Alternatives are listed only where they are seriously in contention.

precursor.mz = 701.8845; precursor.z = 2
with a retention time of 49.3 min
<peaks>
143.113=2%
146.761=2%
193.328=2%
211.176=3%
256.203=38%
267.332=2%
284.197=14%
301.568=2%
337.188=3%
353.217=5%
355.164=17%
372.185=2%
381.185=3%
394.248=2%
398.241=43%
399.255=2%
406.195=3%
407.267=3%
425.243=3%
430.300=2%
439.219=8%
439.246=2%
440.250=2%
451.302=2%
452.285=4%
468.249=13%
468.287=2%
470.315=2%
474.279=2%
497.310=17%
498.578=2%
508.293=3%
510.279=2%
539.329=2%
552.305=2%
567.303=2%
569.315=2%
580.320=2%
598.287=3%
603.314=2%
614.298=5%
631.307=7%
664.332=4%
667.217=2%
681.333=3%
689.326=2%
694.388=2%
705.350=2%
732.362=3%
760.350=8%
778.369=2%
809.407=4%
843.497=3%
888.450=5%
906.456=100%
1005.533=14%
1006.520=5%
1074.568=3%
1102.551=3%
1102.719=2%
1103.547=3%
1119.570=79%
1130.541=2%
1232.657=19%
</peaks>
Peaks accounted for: 439.219 = y3 +YEK; 552.305 = y4 +L; 809.407 = y6 +QE; 906.456 = y7 +P; 1005.533 = y8 +V; 1119.570 = y9 +N; 1232.657 = y10 +L; 284.197 = b2 +[+57.0215]-IL; 398.241 = b3 +N; 497.310 = b4 +V; 888.450 = y7-18; 1102.551 = y9-17; 256.203 = a2; 355.164 = int PQE; 406.195 = int ELY; 468.249 = int PQEL; 631.307 = int PQELY; 760.350 = int PQELYE; 1103.547 = y9-17 13C
Matches:
- [+57.0215]-ILNVPQELYEK (highly likely, 85%)
PTMs: carbamidomethylation on the N-terminus
Elemental formula: C64H103N15O20
Monoisotopic mass: 1401.7504 Da
Explained intensity: 77%
Observed mass: 1401.754 Da

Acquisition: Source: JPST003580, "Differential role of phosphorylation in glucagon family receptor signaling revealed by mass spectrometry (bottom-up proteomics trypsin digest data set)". The sample originates from Homo sapiens. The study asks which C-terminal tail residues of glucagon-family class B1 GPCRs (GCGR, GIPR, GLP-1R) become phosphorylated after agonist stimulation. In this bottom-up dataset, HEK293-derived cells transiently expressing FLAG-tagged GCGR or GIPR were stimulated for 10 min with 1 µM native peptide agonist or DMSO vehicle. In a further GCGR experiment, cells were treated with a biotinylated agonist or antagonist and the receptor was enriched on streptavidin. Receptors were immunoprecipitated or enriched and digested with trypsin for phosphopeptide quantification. Recorded for this sample: strain: FreeStyle 293-F; material: cells; treatment: vehicle (DMSO); time: 10 min. Proteolysis was carried out with trypsin.